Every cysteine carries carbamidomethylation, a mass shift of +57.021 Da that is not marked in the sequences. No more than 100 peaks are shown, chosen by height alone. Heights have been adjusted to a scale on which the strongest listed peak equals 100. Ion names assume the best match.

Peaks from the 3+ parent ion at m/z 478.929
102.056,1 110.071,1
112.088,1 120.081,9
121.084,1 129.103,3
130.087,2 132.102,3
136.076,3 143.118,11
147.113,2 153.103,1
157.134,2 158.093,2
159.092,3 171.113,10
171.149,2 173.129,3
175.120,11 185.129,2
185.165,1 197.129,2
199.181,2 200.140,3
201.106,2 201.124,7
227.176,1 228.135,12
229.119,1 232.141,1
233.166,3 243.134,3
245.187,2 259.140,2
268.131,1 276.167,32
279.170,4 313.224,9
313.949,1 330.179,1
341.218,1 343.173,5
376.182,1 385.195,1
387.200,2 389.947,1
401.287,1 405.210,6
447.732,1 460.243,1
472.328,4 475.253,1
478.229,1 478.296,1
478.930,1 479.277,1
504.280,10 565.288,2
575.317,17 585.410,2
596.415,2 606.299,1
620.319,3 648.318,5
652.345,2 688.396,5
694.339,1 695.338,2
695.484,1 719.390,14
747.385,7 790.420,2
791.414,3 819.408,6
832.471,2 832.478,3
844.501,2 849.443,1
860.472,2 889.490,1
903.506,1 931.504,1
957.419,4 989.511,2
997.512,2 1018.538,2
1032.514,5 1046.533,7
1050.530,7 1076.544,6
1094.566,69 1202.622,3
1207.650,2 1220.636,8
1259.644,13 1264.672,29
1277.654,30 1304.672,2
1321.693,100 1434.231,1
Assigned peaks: none
Suggested sequence: unidentified

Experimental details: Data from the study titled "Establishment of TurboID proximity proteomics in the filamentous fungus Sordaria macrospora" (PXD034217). The biological source of the sample is Sordaria macrospora. Experimental condition: material: mycelium; medium: Sordaria Westergaard's medium with 50 nM biotin and 40 mg/L arginine; time: 4 days growth; treatment: biotin boost 10 µM, 30 min; extract: biotin affinity purification (Strep-Tactin). The digest was prepared with trypsin. Acquisition instrument: Q Exactive HF. Fragment peaks have been charge-reduced to 1+ wherever their charge could be determined.